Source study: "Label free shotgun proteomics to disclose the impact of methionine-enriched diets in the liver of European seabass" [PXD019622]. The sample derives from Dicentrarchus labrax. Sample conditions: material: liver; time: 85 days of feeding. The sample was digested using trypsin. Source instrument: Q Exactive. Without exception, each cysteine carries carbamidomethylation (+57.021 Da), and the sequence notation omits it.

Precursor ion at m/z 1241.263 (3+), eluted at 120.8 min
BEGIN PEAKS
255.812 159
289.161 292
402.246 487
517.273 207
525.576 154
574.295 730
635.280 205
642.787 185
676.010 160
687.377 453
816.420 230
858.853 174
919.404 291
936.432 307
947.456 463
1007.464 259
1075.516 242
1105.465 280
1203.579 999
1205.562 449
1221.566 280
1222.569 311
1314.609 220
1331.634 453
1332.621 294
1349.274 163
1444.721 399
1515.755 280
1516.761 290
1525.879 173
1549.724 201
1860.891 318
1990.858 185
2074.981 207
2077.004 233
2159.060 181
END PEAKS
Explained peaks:
ion	m/z
y2	289.161
y3	402.246
y4	517.273
y5	574.295
y6	687.377
y7	816.420
y8	947.456
y9	1075.516
y11	1203.579
y12	1331.634
y13	1444.721
y14	1515.755
y19	2074.981
b7	936.432
b8	1007.464
b10	1221.566
y12-17	1314.609
b7-17	919.404
b9-17	1105.465
b10+i	1222.569
y14+i	1516.761
Match: QWHENQIADVQAQVSQNTEALQGAQMEIGDLNR (99%)
Molecular formula: C155H245N49O56S
Calculated monoisotopic mass: 3720.7550 Da
Backbone bonds with an ion: 16 of 32
Measured neutral mass: 3720.767 Da
Residues the ladder does not order: Q1-I7, D9-V10, Q11-V14, S15-E19, G23-A24, N32-R33